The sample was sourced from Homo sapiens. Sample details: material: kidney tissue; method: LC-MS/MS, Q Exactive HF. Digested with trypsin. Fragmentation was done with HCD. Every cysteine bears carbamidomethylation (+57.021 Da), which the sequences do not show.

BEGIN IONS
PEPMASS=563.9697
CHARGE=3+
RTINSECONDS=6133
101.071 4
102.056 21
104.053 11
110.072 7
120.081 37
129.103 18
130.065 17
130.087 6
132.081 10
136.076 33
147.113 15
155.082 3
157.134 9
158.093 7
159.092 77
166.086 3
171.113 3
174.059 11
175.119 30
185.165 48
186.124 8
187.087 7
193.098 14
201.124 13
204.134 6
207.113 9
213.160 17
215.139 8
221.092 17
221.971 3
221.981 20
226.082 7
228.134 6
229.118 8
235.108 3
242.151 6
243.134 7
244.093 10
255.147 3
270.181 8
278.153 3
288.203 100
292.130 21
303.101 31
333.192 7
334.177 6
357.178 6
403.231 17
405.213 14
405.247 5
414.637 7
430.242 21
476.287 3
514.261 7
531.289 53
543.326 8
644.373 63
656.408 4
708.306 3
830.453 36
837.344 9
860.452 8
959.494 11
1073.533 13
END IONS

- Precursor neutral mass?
  The neutral mass is 1688.887 Da, from (m/z − 1.00728) × 3.

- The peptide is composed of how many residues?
  A total of 14 residues.

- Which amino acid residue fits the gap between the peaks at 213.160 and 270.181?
  The residue matching the gap of 57.021 is glycine (G), residue mass 57.021.

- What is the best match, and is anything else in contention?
  VLGYALNEWLQDIR 0.99

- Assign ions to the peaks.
  Q immonium 101.071, E immonium 102.056, Y immonium 136.076, y1-NH3 158.093, W immonium 159.092, internal LG 171.113, y1 175.119, a2 185.165, internal GY-CO 193.098, internal DI-CO 201.124, internal YA-CO 207.113, b2 213.160, internal GY 221.092, internal NE-H2O 226.082, internal LN 228.134, internal DI 229.118, internal YA 235.108, internal LQ 242.151, internal NE 244.093, b3 270.181, y2 288.203, internal GYA 292.130, internal LGY 334.177, internal LNE 357.178, y3 403.231, internal LGYA 405.213, y4-NH3 514.261, y4 531.289, y5 644.373, y6 830.453, b8 860.452, y7 959.494, y8 1073.533

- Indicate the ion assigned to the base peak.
  m/z 288.203 is assigned as y2, that is, the last 2 residues (IR), charge 1+.

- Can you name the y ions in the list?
  y1, y2, y3, y4, y5, y6, y7 and y8.